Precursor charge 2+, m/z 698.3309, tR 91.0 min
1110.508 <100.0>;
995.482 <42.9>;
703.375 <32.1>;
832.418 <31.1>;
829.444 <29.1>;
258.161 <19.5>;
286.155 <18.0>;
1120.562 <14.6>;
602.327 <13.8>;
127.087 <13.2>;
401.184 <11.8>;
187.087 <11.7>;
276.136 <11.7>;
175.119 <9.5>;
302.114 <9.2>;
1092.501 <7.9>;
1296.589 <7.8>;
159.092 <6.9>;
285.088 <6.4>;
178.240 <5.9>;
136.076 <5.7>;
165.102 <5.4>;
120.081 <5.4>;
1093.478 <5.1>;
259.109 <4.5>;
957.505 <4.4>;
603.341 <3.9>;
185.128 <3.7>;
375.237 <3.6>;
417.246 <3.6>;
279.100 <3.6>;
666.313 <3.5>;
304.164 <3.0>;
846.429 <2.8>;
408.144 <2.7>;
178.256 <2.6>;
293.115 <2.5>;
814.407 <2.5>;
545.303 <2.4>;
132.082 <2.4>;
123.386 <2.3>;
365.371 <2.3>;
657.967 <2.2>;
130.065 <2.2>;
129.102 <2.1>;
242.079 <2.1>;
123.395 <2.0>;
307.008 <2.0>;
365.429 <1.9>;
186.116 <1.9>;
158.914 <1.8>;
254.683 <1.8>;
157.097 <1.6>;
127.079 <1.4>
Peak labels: 1110.508 y9, 995.482 y8, 703.375 y6, 832.418 y7, 258.161 a2, 286.155 b2, 602.327 y5, 401.184 b3, 175.119 y1, 302.114 internal-WD, 1092.501 b9, 1296.589 y10, 159.092 imm. W, 136.076 imm. Y, 1093.478 y9-NH3, 417.246 y3, 279.100 internal-DY, 304.164 y2, 408.144 internal-DYE, 293.115 internal-YE, 814.407 y7-H2O, 545.303 y4
Top hit: VWDYETGQLER 99%
Molecular formula: C62H90N16O21
Calculated mass: 1394.6466 Da
Matched intensity: 68%
Neutral mass: 1394.647 Da

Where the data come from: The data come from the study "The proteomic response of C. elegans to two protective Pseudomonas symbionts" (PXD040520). The origin of the sample is Caenorhabditis elegans. About 1,500 worms per replicate were lysed with SDS/guanidinium buffer, sonicated with glass beads, reduced, alkylated and digested by SP3. Label-free DDA HCD nanoLC-MS/MS used a 2 h gradient on a 50 cm C18 column with an Orbitrap Fusion Lumos. Sample details: material: whole body; genotype: wild type; treatment: Escherichia coli OP50 (control); time: 12 h post L4 (young adult); medium: peptone-free medium plates. Digestion was done with trypsin. Instrument used: Orbitrap Fusion Lumos. Fragmentation used: HCD.